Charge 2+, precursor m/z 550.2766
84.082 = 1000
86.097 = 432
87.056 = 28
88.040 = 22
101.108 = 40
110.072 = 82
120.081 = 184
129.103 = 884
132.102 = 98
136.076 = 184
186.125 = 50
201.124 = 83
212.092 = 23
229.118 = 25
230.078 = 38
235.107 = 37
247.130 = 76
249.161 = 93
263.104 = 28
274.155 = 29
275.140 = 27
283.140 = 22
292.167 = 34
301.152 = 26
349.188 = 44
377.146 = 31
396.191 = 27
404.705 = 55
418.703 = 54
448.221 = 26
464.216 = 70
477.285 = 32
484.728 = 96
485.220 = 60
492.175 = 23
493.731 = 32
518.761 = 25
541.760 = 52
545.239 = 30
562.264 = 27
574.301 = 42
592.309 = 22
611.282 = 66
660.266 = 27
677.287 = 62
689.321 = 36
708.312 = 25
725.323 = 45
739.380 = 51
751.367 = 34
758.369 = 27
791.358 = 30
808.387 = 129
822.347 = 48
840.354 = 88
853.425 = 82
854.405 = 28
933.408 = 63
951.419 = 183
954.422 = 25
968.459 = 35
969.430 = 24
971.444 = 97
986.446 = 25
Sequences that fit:
  KYGKDFNDI (prob. 99%)
PTMs: none; Elemental formula: C50H74N12O16; Intensity explained: 61%; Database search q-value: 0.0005; Precursor neutral mass: 1098.539 Da; Order not fixed by the main ion series: none
Fragment ions: 84.08 = K-NH3 immonium, 86.10 = L/I immonium, 87.06 = N immonium, 88.04 = D immonium, 101.11 = a1, 120.08 = F immonium, 132.10 = y1, 136.08 = Y immonium, 229.12 = y2-H2O, 247.13 = y2, 274.16 = b2-H2O, 275.14 = b2-NH3, 292.17 = b2, 301.15 = GKD internal, 349.19 = b3, 377.15 = DFN internal, 418.70 = b7-NH3^2, 448.22 = GKDF internal, 464.22 = YGKD internal, 477.29 = b4, 484.73 = b8^2, 492.18 = DFND internal, 541.76 = precursor-NH3^2, 574.30 = b5-H2O, 592.31 = b5, 739.38 = b6, 751.37 = y6, 791.36 = y7-NH3, 808.39 = y7, 853.43 = b7, 951.42 = b8-NH3, 954.42 = y8-NH3, 968.46 = b8, 971.44 = y8

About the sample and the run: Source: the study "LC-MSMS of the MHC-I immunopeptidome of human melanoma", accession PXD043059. Source species: Homo sapiens. Sample preparation did not include digestion with a protease. Analysis was carried out on orbitrap.